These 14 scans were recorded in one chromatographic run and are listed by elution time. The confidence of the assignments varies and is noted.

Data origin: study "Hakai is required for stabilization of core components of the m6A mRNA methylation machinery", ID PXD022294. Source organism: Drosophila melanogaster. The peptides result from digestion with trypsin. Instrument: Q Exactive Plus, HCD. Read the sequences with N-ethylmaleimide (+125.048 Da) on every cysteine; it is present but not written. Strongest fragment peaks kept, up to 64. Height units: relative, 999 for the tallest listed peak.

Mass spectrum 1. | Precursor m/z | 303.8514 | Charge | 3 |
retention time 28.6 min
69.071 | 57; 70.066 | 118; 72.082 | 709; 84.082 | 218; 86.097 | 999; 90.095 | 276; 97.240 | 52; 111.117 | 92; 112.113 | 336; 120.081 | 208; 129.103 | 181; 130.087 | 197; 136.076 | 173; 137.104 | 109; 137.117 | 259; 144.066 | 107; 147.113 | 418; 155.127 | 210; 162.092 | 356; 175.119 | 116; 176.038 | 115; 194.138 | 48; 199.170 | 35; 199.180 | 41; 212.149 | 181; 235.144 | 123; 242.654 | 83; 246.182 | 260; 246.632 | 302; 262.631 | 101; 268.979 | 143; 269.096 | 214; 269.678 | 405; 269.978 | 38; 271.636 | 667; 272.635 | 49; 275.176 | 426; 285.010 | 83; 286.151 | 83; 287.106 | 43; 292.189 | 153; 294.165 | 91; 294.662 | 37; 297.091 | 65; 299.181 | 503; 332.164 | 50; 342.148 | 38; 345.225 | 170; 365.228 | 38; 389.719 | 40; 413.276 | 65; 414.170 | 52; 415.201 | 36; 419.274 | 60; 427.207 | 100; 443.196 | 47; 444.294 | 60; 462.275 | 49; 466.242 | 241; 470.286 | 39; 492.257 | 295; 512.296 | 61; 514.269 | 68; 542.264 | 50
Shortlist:
#1 LK[Label:13C(6)15N(2)]DFVSGK[Label:13C(6)15N(2)] (prob. 55%)
Observed mass: 908.532 Da
Fragment assignments:
- 72.082: imm. V
- 86.097: imm. L/I
- 120.081: imm. F
- 137.117: y1-H2O
- 155.127: y1
- 194.138: y2-H2O
- 212.149: y2
- 299.181: y3
- 365.228: b3
- 512.296: b4

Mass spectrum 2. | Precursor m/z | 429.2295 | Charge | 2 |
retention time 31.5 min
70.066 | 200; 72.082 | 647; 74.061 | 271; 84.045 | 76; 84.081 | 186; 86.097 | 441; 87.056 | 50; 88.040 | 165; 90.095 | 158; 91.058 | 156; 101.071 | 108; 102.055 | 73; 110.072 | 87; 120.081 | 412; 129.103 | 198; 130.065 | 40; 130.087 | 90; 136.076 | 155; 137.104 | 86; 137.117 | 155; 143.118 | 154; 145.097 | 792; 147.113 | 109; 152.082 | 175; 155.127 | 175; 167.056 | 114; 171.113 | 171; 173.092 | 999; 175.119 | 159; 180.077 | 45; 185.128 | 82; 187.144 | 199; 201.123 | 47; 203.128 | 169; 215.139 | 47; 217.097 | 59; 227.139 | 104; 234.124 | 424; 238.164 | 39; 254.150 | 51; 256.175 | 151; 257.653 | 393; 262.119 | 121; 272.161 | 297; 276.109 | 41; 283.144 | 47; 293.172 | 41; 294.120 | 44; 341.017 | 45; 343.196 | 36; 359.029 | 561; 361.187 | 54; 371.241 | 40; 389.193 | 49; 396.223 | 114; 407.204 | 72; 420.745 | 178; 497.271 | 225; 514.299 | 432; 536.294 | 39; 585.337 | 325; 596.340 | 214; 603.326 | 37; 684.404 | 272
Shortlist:
#1 NFVTPNR[Label:13C(6)15N(4)] (prob. 40%)
Observed mass: 856.444 Da
Fragment assignments:
- 70.066: imm. P
- 72.082: imm. V
- 74.061: imm. T
- 87.056: a1
- 120.081: imm. F
- 185.128: y1
- 234.124: a2
- 262.119: b2
- 361.187: b3
- 396.223: y3
- 497.271: y4
- 596.340: y5

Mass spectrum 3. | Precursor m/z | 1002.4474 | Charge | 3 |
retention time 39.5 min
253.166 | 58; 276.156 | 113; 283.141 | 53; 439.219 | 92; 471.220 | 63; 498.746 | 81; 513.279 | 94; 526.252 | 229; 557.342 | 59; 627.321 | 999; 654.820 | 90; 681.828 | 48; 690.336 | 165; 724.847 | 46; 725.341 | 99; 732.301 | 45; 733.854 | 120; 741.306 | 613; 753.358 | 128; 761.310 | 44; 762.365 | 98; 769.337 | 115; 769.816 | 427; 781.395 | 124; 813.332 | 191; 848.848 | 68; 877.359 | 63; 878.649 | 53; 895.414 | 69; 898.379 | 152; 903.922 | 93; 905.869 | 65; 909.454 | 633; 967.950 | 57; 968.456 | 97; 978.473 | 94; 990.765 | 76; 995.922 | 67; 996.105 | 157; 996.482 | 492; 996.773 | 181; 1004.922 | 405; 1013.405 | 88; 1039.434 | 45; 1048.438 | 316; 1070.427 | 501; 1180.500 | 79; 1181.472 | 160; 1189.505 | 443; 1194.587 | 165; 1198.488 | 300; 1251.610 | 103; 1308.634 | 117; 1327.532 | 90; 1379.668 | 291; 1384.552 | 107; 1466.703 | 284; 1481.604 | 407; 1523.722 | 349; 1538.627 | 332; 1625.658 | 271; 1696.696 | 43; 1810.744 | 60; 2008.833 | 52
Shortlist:
#1 LRDQNPGQSPTGGASGPGEQGDENESYEK picked at isotope +1 (prob. 99%)
Modifications: none
Share of listed intensity explained: 95%
Observed mass: 3004.320 Da (M+1 peak)
Fragment assignments:
- 253.166: b2-NH3
- 276.156: y2
- 283.141: PGQ internal
- 439.219: y3
- 471.220: PTGGAS internal
- 498.746: b9^2+
- 513.279: b4
- 526.252: y4
- 627.321: b5
- 654.820: b13^2+
- 681.828: b14-NH3^2+
- 690.336: b14^2+
- 724.847: b15-H2O^2+
- 725.341: b15-NH3^2+
- 732.301: y13-H2O^2+
- 733.854: b15^2+
- 741.306: y13^2+
- 753.358: b16-H2O^2+
- 761.310: y14-NH3^2+
- 762.365: b16^2+
- 769.337: y6
- 769.816: y14^2+
- 781.395: b7
- 813.332: y15^2+
- 848.848: y16^2+
- 877.359: y17^2+
- 895.414: b19-NH3^2+
- 898.379: y7
- 903.922: b19^2+
- 905.869: y18^2+
- 909.454: b8
- 967.950: b20^2+
- 968.456: b20^2+ iso1
- 978.473: b9-H2O
- 995.922: y20-H2O^2+
- 996.105: parent-H2O^3+
- 996.482: b9
- 1004.922: y20^2+
- 1013.405: y8
- 1039.434: y21-H2O^2+
- 1048.438: y21^2+
- 1070.427: y9
- 1180.500: y24-H2O^2+
- 1189.505: y24^2+
- 1194.587: b11
- 1198.488: y10
- 1251.610: b12
- 1308.634: b13
- 1327.532: y11
- 1379.668: b14
- 1384.552: y12
- 1466.703: b15
- 1481.604: y13
- 1523.722: b16
- 1538.627: y14
- 1625.658: y15
- 1696.696: y16
- 1810.744: y18
- 2008.833: y20

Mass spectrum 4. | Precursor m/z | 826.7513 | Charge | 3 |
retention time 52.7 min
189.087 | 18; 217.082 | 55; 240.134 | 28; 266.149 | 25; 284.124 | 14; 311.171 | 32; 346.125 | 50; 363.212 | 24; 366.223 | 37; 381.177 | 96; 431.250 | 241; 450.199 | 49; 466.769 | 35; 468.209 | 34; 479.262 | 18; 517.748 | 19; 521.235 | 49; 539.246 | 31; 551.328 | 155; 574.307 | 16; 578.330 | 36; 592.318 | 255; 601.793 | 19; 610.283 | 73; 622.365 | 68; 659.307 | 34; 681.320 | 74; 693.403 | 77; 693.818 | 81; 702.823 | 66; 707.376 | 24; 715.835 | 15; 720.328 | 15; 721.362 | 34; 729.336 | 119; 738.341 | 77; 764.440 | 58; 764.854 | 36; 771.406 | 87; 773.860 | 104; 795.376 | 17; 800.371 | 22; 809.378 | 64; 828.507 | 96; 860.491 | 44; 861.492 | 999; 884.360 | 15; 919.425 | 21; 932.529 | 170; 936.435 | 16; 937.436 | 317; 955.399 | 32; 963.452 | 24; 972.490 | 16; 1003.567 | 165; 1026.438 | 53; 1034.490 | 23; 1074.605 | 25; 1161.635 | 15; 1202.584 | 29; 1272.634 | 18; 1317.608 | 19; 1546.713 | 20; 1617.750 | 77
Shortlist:
#1 SEEPEK[Label:13C(6)15N(2)]SAAPPADSAAAPAAAPAVEK[Label:13C(6)15N(2)] (prob. 99%)
Modifications: a heavy SILAC label on K6 and a heavy SILAC label on K26
Share of listed intensity explained: 85%
Protein: Failed axon connections (fax, Q95RI5)
Observed mass: 2477.232 Da
Fragment assignments:
- 189.087: a2
- 217.082: b2
- 240.134: AAP internal
- 266.149: APP internal
- 284.124: PAD internal
- 311.171: AAAP internal
- 346.125: b3
- 363.212: PEK[Label:13C(6)15N(2)] internal
- 366.223: K[Label:13C(6)15N(2)]SAA internal
- 381.177: PPAD internal
- 431.250: y9^2+
- 466.769: y10^2+
- 468.209: PPADS internal
- 479.262: PAAAPA internal
- 517.748: b10^2+
- 539.246: PPADSA internal
- 551.328: y5
- 592.318: PEK[Label:13C(6)15N(2)]SAA internal
- 601.793: b12^2+
- 622.365: y6
- 659.307: b13^2+
- 693.403: y7
- 693.818: b14-H2O^2+
- 702.823: b14^2+
- 729.336: b15-H2O^2+
- 738.341: b15^2+
- 764.440: y8
- 764.854: b16-H2O^2+
- 771.406: y17^2+
- 773.860: b16^2+
- 800.371: b17-H2O^2+
- 809.378: b17^2+
- 861.492: y9
- 919.425: b9-H2O
- 932.529: y10
- 937.436: b9
- 1003.567: y11
- 1034.490: b10
- 1074.605: y12
- 1161.635: y13
- 1202.584: b12
- 1317.608: b13
- 1546.713: b16
- 1617.750: b17

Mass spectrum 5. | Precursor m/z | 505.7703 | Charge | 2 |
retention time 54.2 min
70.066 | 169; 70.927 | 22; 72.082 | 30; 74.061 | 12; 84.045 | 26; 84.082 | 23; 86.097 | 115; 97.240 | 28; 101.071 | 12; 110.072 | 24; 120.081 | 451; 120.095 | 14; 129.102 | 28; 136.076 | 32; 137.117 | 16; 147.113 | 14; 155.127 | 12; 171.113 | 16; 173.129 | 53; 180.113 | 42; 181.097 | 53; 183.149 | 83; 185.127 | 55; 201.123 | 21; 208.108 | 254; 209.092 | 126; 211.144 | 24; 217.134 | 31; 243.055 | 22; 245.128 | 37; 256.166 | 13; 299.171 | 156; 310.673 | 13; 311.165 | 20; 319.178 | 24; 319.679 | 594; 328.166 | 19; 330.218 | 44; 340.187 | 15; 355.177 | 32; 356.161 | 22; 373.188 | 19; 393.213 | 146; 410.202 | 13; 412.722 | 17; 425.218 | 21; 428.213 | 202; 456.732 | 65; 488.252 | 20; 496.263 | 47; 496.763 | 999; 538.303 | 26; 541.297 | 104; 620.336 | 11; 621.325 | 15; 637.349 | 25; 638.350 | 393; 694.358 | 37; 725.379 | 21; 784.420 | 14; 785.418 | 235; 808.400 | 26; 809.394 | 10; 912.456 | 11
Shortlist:
#1 QPFPIENR[Label:13C(6)15N(4)] (prob. 99%)
Modifications: a heavy SILAC label on R8
Share of listed intensity explained: 84%
Protein: Nuclear protein localization protein 4 homolog (Npl4, Q9VBP9)
Observed mass: 1009.526 Da
Fragment assignments:
- 70.066: imm. P
- 84.045: imm. E-H2O
- 86.097: imm. L/I
- 101.071: a1
- 120.081: imm. F
- 183.149: PI-CO internal
- 185.127: y1
- 208.108: b2-H2O
- 209.092: b2-NH3
- 211.144: PI internal
- 217.134: PF-CO internal
- 245.128: PF internal
- 299.171: y2
- 310.673: y5-H2O^2+
- 311.165: y5-NH3^2+
- 319.679: y5^2+
- 340.187: PIE internal
- 355.177: b3-H2O
- 356.161: b3-NH3
- 373.188: b3
- 393.213: y6^2+
- 410.202: y3-H2O
- 428.213: y3
- 496.763: parent-H2O^2+
- 541.297: y4
- 620.336: y5-H2O
- 621.325: y5-NH3
- 638.350: y5
- 694.358: b6-H2O
- 785.418: y6
- 808.400: b7-H2O

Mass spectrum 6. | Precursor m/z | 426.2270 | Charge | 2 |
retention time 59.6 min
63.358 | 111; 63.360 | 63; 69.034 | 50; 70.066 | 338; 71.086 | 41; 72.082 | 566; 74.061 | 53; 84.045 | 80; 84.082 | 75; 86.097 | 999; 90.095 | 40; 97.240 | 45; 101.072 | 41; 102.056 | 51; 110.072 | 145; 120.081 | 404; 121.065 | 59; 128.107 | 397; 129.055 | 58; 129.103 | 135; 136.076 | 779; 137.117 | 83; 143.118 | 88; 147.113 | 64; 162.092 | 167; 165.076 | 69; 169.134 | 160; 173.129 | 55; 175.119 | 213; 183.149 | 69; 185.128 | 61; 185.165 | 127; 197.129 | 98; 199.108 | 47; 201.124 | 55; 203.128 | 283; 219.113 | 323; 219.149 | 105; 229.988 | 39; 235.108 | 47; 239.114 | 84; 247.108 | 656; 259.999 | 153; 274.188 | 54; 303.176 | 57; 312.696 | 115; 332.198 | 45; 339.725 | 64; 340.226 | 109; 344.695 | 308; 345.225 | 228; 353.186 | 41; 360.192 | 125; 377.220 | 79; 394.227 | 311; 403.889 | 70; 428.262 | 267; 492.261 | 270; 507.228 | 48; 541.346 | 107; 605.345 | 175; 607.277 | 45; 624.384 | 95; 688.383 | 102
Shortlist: unassigned
Observed mass: 850.439 Da

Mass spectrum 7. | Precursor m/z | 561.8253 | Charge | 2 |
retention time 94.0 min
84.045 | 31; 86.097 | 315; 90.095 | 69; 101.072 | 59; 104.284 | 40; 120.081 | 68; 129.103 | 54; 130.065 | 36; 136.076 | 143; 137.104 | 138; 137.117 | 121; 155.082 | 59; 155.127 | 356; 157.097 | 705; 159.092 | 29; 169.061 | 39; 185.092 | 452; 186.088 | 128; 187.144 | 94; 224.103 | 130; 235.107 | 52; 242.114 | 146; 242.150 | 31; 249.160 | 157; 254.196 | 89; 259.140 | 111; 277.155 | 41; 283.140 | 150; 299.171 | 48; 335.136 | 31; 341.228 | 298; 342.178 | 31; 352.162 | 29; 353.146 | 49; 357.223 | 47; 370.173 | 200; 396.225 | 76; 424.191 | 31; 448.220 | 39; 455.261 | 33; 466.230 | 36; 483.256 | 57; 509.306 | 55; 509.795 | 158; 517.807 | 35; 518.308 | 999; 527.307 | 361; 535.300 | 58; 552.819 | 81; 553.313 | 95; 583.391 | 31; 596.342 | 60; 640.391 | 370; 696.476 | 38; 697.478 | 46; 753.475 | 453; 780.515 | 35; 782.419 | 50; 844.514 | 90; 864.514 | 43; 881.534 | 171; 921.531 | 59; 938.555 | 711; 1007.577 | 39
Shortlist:
#1 SPGQLLWSVK[Label:13C(6)15N(2)] (prob. 99%)
Modifications: a heavy SILAC label on K10
Share of listed intensity explained: 82%
Protein: Periodic tryptophan protein 1 homolog (nclb, A1Z8D0)
Observed mass: 1121.636 Da
Fragment assignments:
- 84.045: imm. Q-NH3
- 86.097: imm. L/I
- 101.072: imm. Q
- 137.117: y1-H2O
- 155.082: PG internal
- 155.127: y1
- 157.097: a2
- 159.092: imm. W
- 185.092: b2
- 186.088: GQ internal
- 224.103: b3-H2O
- 242.114: b3
- 242.150: QL internal
- 254.196: y2
- 283.140: PGQ internal
- 299.171: GQL internal
- 341.228: y3
- 342.178: a4
- 352.162: b4-H2O
- 353.146: b4-NH3
- 370.173: b4
- 396.225: PGQL internal
- 455.261: a5
- 466.230: b5-NH3
- 483.256: b5
- 509.306: PGQLL internal
- 509.795: y9-NH3^2+
- 518.308: y9^2+
- 527.307: y4
- 552.819: parent-H2O^2+
- 553.313: parent-NH3^2+
- 596.342: b6
- 640.391: y5
- 753.475: y6
- 782.419: b7
- 864.514: y7-NH3
- 881.534: y7
- 921.531: y8-NH3
- 938.555: y8

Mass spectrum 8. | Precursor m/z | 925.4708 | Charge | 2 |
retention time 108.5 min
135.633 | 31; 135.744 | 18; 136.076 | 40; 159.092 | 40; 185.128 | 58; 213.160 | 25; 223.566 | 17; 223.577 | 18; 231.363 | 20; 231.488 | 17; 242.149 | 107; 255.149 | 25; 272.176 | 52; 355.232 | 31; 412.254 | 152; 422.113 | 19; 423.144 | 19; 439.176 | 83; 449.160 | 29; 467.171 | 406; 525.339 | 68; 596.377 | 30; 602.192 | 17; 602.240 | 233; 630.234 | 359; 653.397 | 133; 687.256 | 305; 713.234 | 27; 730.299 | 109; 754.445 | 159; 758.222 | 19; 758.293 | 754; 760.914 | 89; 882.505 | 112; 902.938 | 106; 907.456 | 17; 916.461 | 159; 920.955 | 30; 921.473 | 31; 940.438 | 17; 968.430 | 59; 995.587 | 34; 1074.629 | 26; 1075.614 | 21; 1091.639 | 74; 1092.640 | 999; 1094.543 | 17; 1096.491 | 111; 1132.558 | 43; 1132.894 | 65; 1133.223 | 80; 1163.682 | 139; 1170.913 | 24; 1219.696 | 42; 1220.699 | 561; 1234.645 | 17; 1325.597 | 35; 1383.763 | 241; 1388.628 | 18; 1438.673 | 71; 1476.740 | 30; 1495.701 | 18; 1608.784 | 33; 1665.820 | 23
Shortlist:
#1 CTHYGAPLQTGALGLGR[Label:13C(6)15N(4)] (prob. 99%)
Modifications: a heavy SILAC label on R17
Share of listed intensity explained: 86%
Observed mass: 1848.927 Da
Fragment assignments:
- 136.076: imm. Y
- 185.128: y1
- 242.149: y2
- 355.232: y3
- 412.254: y4
- 439.176: a3
- 449.160: b3-H2O
- 467.171: b3
- 525.339: y5
- 596.377: y6
- 602.240: a4
- 630.234: b4
- 653.397: y7
- 687.256: b5
- 730.299: a6
- 754.445: y8
- 758.293: b6
- 760.914: y15^2+
- 882.505: y9
- 916.461: parent-H2O^2+
- 940.438: a8
- 968.430: b8
- 995.587: y10
- 1074.629: y11-H2O
- 1075.614: y11-NH3
- 1092.640: y11
- 1096.491: b9
- 1163.682: y12
- 1220.699: y13
- 1325.597: b12
- 1383.763: y14
- 1438.673: b13
- 1495.701: b14
- 1608.784: b15
- 1665.820: b16

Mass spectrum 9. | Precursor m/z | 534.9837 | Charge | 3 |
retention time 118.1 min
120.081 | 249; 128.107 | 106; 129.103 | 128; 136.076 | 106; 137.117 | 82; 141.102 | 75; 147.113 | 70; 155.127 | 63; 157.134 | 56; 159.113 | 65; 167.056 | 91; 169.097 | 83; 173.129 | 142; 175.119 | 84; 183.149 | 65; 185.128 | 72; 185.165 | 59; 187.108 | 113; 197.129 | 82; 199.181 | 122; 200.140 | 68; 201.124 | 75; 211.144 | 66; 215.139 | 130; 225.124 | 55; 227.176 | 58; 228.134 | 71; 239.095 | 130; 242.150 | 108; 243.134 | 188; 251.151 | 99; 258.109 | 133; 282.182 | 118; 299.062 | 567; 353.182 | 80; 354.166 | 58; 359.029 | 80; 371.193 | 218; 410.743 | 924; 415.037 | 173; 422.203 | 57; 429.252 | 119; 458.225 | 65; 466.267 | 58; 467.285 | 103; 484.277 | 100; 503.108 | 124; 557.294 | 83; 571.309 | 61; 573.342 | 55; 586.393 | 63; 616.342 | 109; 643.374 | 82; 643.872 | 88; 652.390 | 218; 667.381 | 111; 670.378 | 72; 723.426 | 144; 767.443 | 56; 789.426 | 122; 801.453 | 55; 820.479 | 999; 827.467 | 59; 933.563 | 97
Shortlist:
#1 VSIQQ[Deamidated]IIPAGGLHIR (prob. 55%)
#2 VSIQ[Deamidated]QIIPAGGLHIR (prob. 45%)
Protein: RE07815p (Ugt317A1, Q9W228)
Observed mass: 1601.929 Da
Fragment assignments (best match):
- 159.113: a2
- 169.097: b2-H2O
- 175.119: y1
- 187.108: b2
- 228.134: GGL internal
- 282.182: b3-H2O
- 371.193: IQQ[Deamidated] internal
- 410.743: y8^2+
- 458.225: SIQQ[Deamidated] internal
- 467.285: y9^2+
- 484.277: IQQ[Deamidated]I internal
- 557.294: b5
- 652.390: y6
- 670.378: b6
- 723.426: y7
- 820.479: y8
- 933.563: y9

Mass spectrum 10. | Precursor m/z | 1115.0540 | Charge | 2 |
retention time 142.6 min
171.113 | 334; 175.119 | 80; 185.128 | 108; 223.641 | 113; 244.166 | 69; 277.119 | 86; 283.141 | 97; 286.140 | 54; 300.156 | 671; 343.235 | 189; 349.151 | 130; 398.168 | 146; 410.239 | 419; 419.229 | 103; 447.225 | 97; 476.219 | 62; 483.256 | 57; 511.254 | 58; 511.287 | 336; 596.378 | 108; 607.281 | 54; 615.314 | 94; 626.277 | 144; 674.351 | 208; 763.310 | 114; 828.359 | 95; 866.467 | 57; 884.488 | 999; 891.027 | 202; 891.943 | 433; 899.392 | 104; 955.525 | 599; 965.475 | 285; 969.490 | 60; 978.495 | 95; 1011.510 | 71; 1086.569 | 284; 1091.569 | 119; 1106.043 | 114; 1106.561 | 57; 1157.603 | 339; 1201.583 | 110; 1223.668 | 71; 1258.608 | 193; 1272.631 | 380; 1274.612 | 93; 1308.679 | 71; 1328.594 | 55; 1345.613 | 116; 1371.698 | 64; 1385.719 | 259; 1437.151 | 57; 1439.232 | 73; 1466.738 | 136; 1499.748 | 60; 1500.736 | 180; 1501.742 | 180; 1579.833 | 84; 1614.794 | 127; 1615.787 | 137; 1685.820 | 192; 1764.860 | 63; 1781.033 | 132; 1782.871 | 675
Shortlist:
#1 GIEFPANDLDAMAPIYTPQR[Label:13C(6)15N(4)] (prob. 99%)
Modifications: a heavy SILAC label on R20
Share of listed intensity explained: 73%
Protein: GH05942p (DmTOM1, Q9VSZ1)
Observed mass: 2228.093 Da
Fragment assignments:
- 171.113: b2
- 185.128: y1
- 277.119: EF internal
- 283.141: PAN internal
- 300.156: b3
- 398.168: PAND internal
- 410.239: y3
- 419.229: a4
- 447.225: b4
- 511.254: PANDL internal
- 511.287: y4
- 615.314: b6
- 626.277: PANDLD internal
- 674.351: y5
- 884.488: y7
- 891.943: y16^2+
- 955.525: y8
- 965.475: y17^2+
- 1086.569: y9
- 1106.043: parent-H2O^2+
- 1157.603: y10
- 1272.631: y11
- 1328.594: b13-NH3
- 1345.613: b13
- 1385.719: y12
- 1500.736: y13
- 1501.742: y13 iso1
- 1614.794: y14
- 1615.787: y14 iso1
- 1685.820: y15
- 1764.860: y16-H2O
- 1782.871: y16

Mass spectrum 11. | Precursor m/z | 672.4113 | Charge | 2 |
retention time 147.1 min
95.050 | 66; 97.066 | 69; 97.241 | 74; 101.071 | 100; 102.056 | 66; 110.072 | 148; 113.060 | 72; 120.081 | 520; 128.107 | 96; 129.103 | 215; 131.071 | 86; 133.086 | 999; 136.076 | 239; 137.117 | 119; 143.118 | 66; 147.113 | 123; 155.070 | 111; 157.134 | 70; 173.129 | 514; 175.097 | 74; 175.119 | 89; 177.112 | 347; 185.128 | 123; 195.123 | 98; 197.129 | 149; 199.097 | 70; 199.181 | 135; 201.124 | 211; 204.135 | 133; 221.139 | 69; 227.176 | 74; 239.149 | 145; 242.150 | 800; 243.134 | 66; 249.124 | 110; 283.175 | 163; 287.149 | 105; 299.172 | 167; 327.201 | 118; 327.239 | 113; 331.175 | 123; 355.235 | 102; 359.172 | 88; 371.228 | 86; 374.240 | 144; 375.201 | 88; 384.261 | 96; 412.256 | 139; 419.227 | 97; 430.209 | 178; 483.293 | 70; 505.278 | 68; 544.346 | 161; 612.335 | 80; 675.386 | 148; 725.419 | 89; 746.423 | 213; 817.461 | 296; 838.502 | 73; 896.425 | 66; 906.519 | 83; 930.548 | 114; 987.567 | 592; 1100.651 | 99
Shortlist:
#1 GALIGLAAMGLGLGK picked at isotope +2 (prob. 90%)
Modifications: none
Share of listed intensity explained: 34%
Observed mass: 1342.808 Da (M+2 peak)
Fragment assignments:
- 101.071: a2
- 129.103: y1-H2O
- 147.113: y1
- 204.135: y2
- 242.150: b3
- 327.239: a4
- 355.235: b4
- 374.240: y4
- 384.261: a5
- 412.256: b5
- 544.346: y6
- 675.386: y7
- 746.423: y8
- 817.461: y9
- 930.548: y10
- 987.567: y11
- 1100.651: y12

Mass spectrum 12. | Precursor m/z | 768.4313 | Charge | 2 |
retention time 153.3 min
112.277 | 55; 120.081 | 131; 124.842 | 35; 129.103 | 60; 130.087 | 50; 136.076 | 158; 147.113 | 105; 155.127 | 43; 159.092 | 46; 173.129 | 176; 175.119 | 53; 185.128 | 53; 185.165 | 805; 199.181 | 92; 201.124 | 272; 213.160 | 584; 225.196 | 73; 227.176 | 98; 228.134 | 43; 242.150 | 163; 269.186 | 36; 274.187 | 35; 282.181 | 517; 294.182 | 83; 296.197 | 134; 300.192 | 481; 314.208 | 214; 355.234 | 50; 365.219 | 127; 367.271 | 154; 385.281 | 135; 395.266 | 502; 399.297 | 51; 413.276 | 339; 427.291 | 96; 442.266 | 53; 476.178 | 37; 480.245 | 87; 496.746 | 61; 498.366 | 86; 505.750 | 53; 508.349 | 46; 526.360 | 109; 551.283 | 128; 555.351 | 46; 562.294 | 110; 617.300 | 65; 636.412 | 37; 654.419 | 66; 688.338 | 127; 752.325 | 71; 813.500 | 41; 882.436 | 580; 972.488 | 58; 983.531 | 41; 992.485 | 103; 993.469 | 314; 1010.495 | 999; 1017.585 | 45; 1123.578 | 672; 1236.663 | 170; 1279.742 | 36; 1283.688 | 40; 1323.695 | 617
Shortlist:
#1 VLSLIQIW[Dioxidation]ADAFK (prob. 90%)
Modifications: dioxidation on W8
Share of listed intensity explained: 88%
Protein: GH05942p (DmTOM1, Q9VSZ1)
Observed mass: 1534.848 Da
Fragment assignments:
- 120.081: imm. F
- 129.103: y1-H2O
- 130.087: y1-NH3
- 147.113: y1
- 159.092: imm. W
- 173.129: LS-CO internal
- 185.165: a2
- 199.181: LI-CO internal
- 201.124: LS internal
- 213.160: b2
- 227.176: LI internal
- 242.150: IQ internal
- 282.181: b3-H2O
- 294.182: y2
- 296.197: LSL-H2O internal
- 300.192: b3
- 314.208: LSL internal
- 355.234: LIQ internal
- 365.219: y3
- 385.281: a4
- 395.266: b4-H2O
- 413.276: b4
- 427.291: LSLI internal
- 442.266: SLIQ internal
- 476.178: W[Dioxidation]ADA internal
- 480.245: y4
- 496.746: y8-H2O^2+
- 498.366: a5
- 505.750: y8^2+
- 508.349: b5-H2O
- 526.360: b5
- 551.283: y5
- 562.294: y9^2+
- 636.412: b6-H2O
- 654.419: b6
- 752.325: y6-NH3
- 882.436: y7
- 992.485: y8-H2O
- 993.469: y8-NH3
- 1010.495: y8
- 1123.578: y9
- 1236.663: y10
- 1323.695: y11

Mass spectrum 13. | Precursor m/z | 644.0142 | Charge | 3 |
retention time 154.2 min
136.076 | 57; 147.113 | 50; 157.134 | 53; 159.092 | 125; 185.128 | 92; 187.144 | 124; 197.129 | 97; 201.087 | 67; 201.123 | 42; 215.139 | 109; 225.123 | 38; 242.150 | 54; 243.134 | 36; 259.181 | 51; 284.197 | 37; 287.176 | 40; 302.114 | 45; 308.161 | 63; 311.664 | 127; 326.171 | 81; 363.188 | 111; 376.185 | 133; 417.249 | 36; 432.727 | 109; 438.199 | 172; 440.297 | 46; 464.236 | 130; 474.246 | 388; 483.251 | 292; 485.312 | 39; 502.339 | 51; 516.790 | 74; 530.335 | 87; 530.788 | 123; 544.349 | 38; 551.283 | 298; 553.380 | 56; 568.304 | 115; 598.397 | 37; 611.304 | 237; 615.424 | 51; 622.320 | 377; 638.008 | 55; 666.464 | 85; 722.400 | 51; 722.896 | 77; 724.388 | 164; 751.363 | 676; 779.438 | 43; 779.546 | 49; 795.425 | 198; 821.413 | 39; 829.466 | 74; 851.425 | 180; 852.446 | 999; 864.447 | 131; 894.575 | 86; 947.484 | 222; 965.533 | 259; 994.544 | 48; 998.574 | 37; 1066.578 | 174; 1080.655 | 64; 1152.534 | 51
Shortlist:
#1 [Delta:H(2)C(2)]-PADQLAELTLGAIFTSEK (prob. 75%)
Observed mass: 1929.021 Da
Fragment assignments:
- 147.113: y1
- 157.134: LA-CO internal
- 185.128: LA internal
- 187.144: LT-CO internal
- 197.129: LT-H2O internal
- 201.087: AE internal
- 215.139: LT internal
- 225.123: EL-H2O internal
- 242.150: QL internal
- 243.134: EL internal
- 363.188: y3
- 438.199: b4
- 464.236: y4
- 551.283: b5
- 611.304: y5
- 622.320: b6
- 638.008: parent-H2O^3+
- 724.388: y6
- 751.363: b7
- 795.425: y7
- 852.446: y8
- 864.447: b8
- 947.484: b9-H2O
- 965.533: y9
- 1066.578: y10

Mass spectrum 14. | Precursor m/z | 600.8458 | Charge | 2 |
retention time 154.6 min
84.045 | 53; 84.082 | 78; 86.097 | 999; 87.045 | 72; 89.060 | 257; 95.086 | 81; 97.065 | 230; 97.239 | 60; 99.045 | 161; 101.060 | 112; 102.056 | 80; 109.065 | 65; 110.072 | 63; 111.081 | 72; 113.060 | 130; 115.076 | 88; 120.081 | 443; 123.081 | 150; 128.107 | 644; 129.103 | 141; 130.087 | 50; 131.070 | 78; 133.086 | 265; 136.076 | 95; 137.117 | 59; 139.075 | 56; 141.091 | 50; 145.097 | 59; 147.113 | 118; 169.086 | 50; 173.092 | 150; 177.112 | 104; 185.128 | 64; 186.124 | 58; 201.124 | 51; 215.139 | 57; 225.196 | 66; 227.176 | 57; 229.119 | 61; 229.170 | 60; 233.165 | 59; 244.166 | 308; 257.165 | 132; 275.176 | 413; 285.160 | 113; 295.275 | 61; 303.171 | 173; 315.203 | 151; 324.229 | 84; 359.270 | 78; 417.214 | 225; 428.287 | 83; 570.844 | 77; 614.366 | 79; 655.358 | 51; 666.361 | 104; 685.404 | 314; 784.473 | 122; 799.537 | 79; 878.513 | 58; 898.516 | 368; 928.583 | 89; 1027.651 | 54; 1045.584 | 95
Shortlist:
#1 [Acetyl]-LFNVAWLAPK (prob. 75%)
Observed mass: 1199.677 Da
Fragment assignments:
- 84.082: imm. K-NH3
- 86.097: imm. L/I
- 120.081: imm. F
- 128.107: a1
- 129.103: y1-H2O
- 130.087: y1-NH3
- 147.113: y1
- 185.128: LA internal
- 244.166: y2
- 275.176: a2
- 285.160: b2-H2O
- 303.171: b2
- 315.203: y3
- 417.214: b3
- 428.287: y4
- 614.366: y5
- 685.404: y6
- 784.473: y7
- 898.516: y8
- 1045.584: y9